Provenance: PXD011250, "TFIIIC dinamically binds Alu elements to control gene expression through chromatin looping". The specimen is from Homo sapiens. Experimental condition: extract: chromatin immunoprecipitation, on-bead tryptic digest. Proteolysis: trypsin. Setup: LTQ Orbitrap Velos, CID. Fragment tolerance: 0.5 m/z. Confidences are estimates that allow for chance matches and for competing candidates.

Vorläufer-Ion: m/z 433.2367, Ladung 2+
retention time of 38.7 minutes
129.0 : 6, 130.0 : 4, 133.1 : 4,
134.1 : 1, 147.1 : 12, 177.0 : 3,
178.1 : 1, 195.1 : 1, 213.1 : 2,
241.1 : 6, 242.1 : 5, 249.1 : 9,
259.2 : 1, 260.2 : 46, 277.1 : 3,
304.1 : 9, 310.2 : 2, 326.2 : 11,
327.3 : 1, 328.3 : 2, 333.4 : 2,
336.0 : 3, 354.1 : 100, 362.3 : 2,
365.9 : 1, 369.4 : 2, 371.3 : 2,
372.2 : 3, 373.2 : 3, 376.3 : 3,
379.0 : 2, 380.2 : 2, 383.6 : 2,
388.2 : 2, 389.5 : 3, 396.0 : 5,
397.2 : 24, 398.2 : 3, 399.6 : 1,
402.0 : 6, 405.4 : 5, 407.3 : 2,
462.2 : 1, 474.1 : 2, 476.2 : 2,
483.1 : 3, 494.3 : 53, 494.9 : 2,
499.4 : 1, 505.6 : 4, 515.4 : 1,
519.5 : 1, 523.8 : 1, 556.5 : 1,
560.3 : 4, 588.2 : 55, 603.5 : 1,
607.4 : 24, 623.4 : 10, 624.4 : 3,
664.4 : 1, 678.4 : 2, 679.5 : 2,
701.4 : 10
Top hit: EELAYLK
How sure: 0.60
Other possibilities: other - 0.40
Observed mass: 864.459 Da
Peak annotations: b3-H2O 354.1, b5-H2O 588.2, y4 494.3, y2 260.2, y5 607.4, y1 147.1, b6-H2O 701.4, y5^2 304.1, y1-H2O 129.0, b2-H2O 241.1, b3 372.2